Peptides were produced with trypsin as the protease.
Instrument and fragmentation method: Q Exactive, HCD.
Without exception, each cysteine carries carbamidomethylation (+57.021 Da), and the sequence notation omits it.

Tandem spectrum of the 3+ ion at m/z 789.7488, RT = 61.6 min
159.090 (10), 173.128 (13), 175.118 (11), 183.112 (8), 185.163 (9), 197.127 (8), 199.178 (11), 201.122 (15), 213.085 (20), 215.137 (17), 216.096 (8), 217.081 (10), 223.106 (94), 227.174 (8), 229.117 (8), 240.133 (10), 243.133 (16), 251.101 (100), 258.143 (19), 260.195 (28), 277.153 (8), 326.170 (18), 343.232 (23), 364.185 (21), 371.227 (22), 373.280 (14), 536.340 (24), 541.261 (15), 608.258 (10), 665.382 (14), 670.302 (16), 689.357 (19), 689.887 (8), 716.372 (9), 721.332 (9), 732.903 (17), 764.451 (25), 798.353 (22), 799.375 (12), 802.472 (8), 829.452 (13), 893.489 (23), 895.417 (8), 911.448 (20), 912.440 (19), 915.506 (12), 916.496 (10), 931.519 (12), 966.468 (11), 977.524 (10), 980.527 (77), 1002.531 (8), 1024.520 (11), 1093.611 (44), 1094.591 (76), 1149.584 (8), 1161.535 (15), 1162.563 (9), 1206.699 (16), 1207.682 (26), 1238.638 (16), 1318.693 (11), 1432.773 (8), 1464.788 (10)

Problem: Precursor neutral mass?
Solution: 2366.225 Da, from (m/z − 1.00728) × 3.

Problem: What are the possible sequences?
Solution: SYLPDLSQEQLLSEVEYLLK 99%

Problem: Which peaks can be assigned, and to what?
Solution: {"260.195": "y2", "373.280": "y3", "536.340": "y4", "665.382": "y5", "764.451": "y6", "893.489": "y7", "980.527": "y8", "1093.611": "y9", "1206.699": "y10", "1002.531": "y17²⁺", "251.101": "b2", "364.185": "b3", "689.357": "b6", "1161.535": "b10", "223.106": "a2", "173.128": "internal LS-CO", "183.112": "internal LS-H2O", "199.178": "internal LL-CO", "201.122": "internal LS", "213.085": "internal PD", "216.096": "internal SQ", "217.081": "internal SE", "227.174": "internal LL", "229.117": "internal DL", "277.153": "internal YL", "326.170": "internal LPD", "541.261": "internal PDLSQ", "670.302": "internal PDLSQE"}

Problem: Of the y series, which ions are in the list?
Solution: y2, y3, y4, y5, y6, y7, y8, y9, y10 and y17.

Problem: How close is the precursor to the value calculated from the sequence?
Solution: The calculated value is m/z 789.7492, and the resulting error is -0.5 ppm.

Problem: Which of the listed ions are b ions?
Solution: b2, b3, b6 and b10.

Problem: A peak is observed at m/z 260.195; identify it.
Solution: The peak at m/z 260.195 belongs to y2, i.e. the last 2 residues (LK), charge 1+.